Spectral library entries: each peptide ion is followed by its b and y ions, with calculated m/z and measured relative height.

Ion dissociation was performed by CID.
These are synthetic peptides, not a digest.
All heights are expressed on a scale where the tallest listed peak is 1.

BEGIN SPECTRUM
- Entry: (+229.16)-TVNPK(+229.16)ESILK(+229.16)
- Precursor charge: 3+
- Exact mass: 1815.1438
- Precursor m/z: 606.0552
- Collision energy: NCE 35
ProductMz    int          Annotation
======================================
564.345      1.00         b6 2+
636.918      0.99         y7 2+
664.403      0.58         b8 2+
743.474      0.56         y9 2+
693.940      0.54         y8 2+
489.360      0.47         y2
689.476      0.45         y4
720.945      0.41         b9 2+
544.329      0.39         b3
499.824      0.38         b5 2+
376.276      0.37         y1
331.218      0.20         b1
818.518      0.20         y5
430.286      0.16         b2
588.392      0.07         y6 2+
641.382      0.05         b4
998.640      0.02         b5
1272.829     0.02         y7
602.444      0.01         y3
1127.682     0.01         b6
1214.714     0.01         b7
END SPECTRUM

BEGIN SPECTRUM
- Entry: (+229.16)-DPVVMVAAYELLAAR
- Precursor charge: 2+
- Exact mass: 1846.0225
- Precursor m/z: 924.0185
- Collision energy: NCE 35
ProductMz    int          Annotation
======================================
1502.840     1.00         y14
1207.650     0.68         y11
640.387      0.53         b4
977.541      0.49         y9
771.427      0.46         b5
1076.610     0.39         y10
1306.719     0.37         y12
541.318      0.31         b3
1012.570     0.25         b8
941.533      0.23         b7
870.496      0.21         b6
543.361      0.18         y5
1304.676     0.14         b10
835.467      0.12         y7
906.504      0.08         y8
1417.760     0.07         b11
1175.633     0.06         b9
1405.787     0.06         y13
672.404      0.04         y6
1530.844     0.04         b12
1601.881     0.03         b13
1672.918     0.02         b14
653.863      0.01         y12 2+
END SPECTRUM

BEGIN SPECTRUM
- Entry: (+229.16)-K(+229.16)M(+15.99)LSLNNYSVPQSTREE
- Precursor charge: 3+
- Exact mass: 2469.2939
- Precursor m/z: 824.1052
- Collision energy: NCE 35
ProductMz    int          Annotation
======================================
846.395      1.00         y7
763.426      0.39         b9 2+
847.548      0.37         b3
1032.496     0.29         y9
719.910      0.26         b8 2+
638.378      0.24         b7 2+
423.701      0.11         y7 2+
621.284      0.11         y5
812.960      0.11         b10 2+
945.464      0.11         y8
1195.559     0.08         y10
581.357      0.05         b6 2+
749.342      0.05         y6
467.793      0.03         b4 2+
524.335      0.03         b5 2+
534.252      0.03         y4
587.428      0.03         b1
1309.602     0.03         y11
1423.645     0.03         y12
END SPECTRUM

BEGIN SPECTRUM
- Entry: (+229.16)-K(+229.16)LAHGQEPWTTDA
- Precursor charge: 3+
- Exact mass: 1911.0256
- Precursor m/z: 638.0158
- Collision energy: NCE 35
ProductMz    int          Annotation
======================================
611.869      1.00         b7 2+
753.435      0.77         b9 2+
803.959      0.35         b10 2+
690.309      0.17         y6
547.348      0.10         b6 2+
854.483      0.10         b11 2+
454.808      0.06         b4 2+
593.257      0.06         y5
660.395      0.06         b8 2+
306.130      0.04         y3
407.177      0.04         y4
483.318      0.02         b5 2+
END SPECTRUM

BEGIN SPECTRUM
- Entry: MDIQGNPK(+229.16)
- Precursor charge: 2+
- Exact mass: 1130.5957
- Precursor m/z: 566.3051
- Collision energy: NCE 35
ProductMz    int          Annotation
======================================
473.328      1.00         y2
659.282      0.32         b6
644.393      0.29         y4
545.239      0.26         b5
443.271      0.17         y6 2+
488.217      0.12         b4
587.371      0.10         y3
376.276      0.07         y1
386.729      0.07         y5 2+
360.159      0.06         b3
772.451      0.06         y5
247.075      0.03         b2
500.785      0.03         y7 2+
756.334      0.02         b7
END SPECTRUM

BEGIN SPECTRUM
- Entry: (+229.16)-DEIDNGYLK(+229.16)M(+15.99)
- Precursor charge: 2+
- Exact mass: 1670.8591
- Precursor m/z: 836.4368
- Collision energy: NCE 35
ProductMz    int          Annotation
======================================
753.914      1.00         b9 2+
702.351      0.94         b4
856.480      0.57         y5
970.523      0.25         y6
474.240      0.18         b2
816.394      0.16         b5
587.324      0.13         b3
345.197      0.12         b1
1036.479     0.07         b7
1149.562     0.07         b8
799.459      0.06         y4
636.395      0.05         y3
523.311      0.04         y2
1085.550     0.04         y7
1198.634     0.04         y8
1327.677     0.04         y9
873.415      0.02         b6
END SPECTRUM

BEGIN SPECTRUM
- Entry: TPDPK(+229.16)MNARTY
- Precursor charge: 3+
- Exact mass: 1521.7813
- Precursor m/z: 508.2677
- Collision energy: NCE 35
ProductMz    int          Annotation
======================================
605.334      1.00         y8 2+
662.848      0.42         y9 2+
671.361      0.15         b10 2+
711.374      0.12         y10 2+
314.135      0.11         b3
620.837      0.11         b9 2+
624.310      0.11         y5
439.230      0.08         y3
556.808      0.07         y7 2+
182.081      0.05         y1
199.108      0.05         b2
312.659      0.05         y5 2+
411.187      0.05         b4
450.247      0.05         b6 2+
755.350      0.05         y6
384.726      0.04         b5 2+
378.179      0.03         y6 2+
283.129      0.02         y2
542.787      0.02         b8 2+
768.445      0.02         b5
255.637      0.01         y4 2+
END SPECTRUM

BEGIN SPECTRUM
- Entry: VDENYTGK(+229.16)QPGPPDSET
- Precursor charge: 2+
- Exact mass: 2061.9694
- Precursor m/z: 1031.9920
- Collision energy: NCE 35
ProductMz    int          Annotation
======================================
1264.637     1.00         b9
799.347      0.84         y8
972.463      0.25         b16 2+
645.273      0.23         y6
927.405      0.18         y9
1136.578     0.16         b8
1418.711     0.15         b11
1341.685     0.07         y11
1442.732     0.07         y12
803.402      0.06         y13 2+
924.944      0.06         y15 2+
860.423      0.05         y14 2+
864.426      0.05         b14 2+
907.942      0.05         b15 2+
702.294      0.04         y7
982.458      0.04         y16 2+
621.251      0.03         b5
681.349      0.03         b10 2+
1284.663     0.02         y10
722.299      0.01         b6
1361.690     0.01         b10
END SPECTRUM